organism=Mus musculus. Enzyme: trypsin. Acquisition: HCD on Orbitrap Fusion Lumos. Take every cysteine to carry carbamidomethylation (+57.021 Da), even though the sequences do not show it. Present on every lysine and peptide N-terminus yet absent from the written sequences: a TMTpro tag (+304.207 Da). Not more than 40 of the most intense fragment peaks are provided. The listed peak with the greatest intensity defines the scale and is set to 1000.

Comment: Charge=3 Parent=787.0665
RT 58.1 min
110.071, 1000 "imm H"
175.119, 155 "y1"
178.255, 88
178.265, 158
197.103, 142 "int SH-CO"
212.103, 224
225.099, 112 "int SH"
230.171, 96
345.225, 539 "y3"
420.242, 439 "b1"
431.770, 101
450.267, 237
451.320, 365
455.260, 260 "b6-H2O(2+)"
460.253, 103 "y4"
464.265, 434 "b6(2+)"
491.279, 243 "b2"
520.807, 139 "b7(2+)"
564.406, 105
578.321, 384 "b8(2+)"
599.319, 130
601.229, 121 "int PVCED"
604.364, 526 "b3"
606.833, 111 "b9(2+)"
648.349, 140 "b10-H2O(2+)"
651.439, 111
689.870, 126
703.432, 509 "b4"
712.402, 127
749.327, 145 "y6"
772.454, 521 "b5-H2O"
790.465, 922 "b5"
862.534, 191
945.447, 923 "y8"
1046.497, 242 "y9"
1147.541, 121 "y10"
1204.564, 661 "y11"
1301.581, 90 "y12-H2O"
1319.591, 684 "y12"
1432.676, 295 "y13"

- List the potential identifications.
  N[+0.9840]ALVSHLDGTTPVCEDIGR 99%

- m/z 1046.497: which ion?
  m/z 1046.497 is labelled y9, which refers to the last 9 residues (TPVCEDIGR), charge 1+.

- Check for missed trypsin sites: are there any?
  Zero missed sites.